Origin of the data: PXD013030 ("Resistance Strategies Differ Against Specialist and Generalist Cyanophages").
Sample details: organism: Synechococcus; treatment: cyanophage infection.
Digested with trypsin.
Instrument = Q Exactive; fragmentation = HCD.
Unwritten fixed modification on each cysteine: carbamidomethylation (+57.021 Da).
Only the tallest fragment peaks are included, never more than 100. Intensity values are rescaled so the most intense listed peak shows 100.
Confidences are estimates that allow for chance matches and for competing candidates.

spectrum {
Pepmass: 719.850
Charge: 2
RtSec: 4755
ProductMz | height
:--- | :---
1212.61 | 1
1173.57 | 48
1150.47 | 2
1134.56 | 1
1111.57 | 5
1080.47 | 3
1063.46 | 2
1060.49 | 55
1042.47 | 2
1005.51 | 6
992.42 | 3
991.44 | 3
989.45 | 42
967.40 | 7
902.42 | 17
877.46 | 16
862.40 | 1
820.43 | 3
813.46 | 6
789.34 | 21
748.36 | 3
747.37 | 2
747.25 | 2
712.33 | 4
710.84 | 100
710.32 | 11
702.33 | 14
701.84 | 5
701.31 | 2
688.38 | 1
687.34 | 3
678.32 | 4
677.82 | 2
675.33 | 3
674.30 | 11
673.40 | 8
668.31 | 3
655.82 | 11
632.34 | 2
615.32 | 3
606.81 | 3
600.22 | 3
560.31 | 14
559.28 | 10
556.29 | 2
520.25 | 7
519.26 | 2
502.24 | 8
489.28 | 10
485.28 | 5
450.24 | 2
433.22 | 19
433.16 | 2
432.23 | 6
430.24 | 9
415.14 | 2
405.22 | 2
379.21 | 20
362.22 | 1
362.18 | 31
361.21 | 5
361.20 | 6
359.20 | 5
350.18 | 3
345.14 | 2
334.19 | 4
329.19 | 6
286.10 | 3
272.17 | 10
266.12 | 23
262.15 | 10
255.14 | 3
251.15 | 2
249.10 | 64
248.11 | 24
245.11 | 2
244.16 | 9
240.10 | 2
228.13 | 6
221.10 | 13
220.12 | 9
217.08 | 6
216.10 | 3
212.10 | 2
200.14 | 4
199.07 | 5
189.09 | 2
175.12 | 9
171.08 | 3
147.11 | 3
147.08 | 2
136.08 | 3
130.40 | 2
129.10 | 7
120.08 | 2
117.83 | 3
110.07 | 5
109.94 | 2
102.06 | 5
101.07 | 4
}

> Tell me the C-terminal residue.
Residue: arginine (R).

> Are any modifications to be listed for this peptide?
None to report.

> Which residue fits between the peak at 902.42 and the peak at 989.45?
The gap equals 87.03 and corresponds to serine (S), which has a residue mass of 87.03.

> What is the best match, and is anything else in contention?
  QHLASLDDEASPR - 99%

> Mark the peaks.
710.84 precursor-H2O²⁺ | 249.10 b(2)-NH3 | 1060.49 y(10) | 1173.57 y(11) | 989.45 y(9) | 362.18 b(3)-NH3 | 248.11 b(2)-H2O | 266.12 b(2) | 789.34 y(7) | 379.21 b(3) | 433.22 b(4)-NH3 | 902.42 y(8) | 655.82 y(12)²⁺ | 674.30 y(6) | 559.28 y(5) | 272.17 y(2) | 430.24 y(4) | 175.12 y(1) | 520.25 b(5)-NH3 | 361.20 b(3)-H2O | 432.23 b(4)-H2O | 359.20 y(3) | 110.07 imm. H | 102.06 imm. E | 101.07 a(1) | 748.36 b(7)-NH3 | 991.44 b(9)-H2O | 255.14 y(2)-NH3 | 992.42 b(9)-NH3 | 450.24 b(4) | 747.37 b(7)-H2O | 1063.46 b(10)-NH3 | 519.26 b(5)-H2O | 251.15 int. HL | 862.40 b(8)-H2O